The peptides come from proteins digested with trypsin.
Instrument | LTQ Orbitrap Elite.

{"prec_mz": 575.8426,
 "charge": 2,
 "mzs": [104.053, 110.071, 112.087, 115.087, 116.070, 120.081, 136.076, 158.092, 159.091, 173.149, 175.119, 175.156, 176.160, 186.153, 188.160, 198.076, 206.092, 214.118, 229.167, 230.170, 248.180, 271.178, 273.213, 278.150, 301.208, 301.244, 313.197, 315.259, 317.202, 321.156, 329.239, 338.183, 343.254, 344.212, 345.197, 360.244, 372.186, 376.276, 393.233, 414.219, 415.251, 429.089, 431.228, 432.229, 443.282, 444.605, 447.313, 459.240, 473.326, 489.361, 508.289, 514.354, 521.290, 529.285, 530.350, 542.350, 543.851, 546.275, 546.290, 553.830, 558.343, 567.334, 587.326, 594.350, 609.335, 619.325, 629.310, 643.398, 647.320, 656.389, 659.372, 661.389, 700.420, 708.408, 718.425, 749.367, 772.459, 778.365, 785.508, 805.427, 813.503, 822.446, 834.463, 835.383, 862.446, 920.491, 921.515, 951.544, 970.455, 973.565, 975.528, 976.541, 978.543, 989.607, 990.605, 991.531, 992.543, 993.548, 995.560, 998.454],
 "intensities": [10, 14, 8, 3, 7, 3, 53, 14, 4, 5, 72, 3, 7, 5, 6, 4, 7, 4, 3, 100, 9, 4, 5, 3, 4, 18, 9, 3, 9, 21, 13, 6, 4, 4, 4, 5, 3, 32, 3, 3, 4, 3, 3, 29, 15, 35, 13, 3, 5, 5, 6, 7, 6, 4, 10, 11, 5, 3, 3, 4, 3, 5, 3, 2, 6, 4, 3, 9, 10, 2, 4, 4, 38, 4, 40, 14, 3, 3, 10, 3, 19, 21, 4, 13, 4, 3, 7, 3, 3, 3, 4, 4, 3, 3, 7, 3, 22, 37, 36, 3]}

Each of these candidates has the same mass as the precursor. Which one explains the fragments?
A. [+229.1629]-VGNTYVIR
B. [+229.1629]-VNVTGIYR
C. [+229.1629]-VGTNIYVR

B

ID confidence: 99%
Peak identities: 112.087: Imm-R-NH3; 136.076: Imm-Y; 158.092: y1-NH3; 175.119: y1; 230.170: cleaved tag; 301.244: a1; 321.156: y2-NH3; 329.239: b1; 338.183: y2; 372.186: internal-NVTG; 443.282: b2; 508.289: y4; 514.354: a3; 542.350: b3; 567.334: prec-NH3^2+; 609.335: y5; 643.398: b4; 700.420: b5; 708.408: y6; 785.508: a6; 805.427: y7-NH3; 813.503: b6; 822.446: y7